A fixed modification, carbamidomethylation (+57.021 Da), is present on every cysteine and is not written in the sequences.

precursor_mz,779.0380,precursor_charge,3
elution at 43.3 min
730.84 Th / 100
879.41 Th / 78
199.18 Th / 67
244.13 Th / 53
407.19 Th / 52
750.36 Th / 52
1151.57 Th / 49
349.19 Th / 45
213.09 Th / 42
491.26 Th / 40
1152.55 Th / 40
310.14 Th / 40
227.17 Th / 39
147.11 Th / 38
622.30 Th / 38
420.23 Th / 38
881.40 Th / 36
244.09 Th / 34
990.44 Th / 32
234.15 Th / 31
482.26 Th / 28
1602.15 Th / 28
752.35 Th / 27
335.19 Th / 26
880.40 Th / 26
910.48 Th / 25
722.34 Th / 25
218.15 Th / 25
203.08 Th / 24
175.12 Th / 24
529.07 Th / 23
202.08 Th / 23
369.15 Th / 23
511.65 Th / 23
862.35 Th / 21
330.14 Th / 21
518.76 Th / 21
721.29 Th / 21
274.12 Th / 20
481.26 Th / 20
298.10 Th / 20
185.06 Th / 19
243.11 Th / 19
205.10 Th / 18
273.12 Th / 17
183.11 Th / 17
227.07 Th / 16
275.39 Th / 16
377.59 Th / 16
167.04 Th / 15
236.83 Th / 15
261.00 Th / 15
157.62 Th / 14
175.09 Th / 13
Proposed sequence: LLSNQSGQVSNEAQEGAMAAMAK
Probability: 90%
Modified residues: none
Molecular formula: C94H159N29O36S2
Precursor error: -1.0 ppm
Share of listed intensity explained: 36%
Bonds covered: 9 of 22
Interpreted peaks: [(147.11, "y1"), (199.18, "a2"), (218.15, "y2"), (227.17, "b2"), (273.12, "int(QSG)"), (274.12, "int(AMA)"), (330.14, "int(SNQ)"), (349.19, "y3"), (420.23, "y4"), (491.26, "y5"), (622.30, "y6"), (750.36, "y8"), (879.41, "y9"), (881.40, "y18-H2O++"), (990.44, "y10-NH3")]

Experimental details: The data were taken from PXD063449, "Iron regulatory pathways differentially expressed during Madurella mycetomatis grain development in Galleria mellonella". Sample species: Madurella mycetomatis. Mycelia grown 7 days in iron-deplete medium, ground in liquid nitrogen, SDS lysis, FASP tryptic digest; 250 ng peptides on Dionex RSLCnano with Q Exactive, 2 h 13 min gradient, Top15 DDA; Proteome Discoverer search. Experimental condition: strain: MM55; material: mycelia; treatment: iron limitation; time: 7 days; medium: iron-deplete yeast nitrogen base with glucose and glutamine, pH 6.5; extract: SDS lysate, FASP tryptic digest. The peptides come from proteins digested with trypsin. For these measurements the instrument was Q Exactive and fragmentation was done by HCD.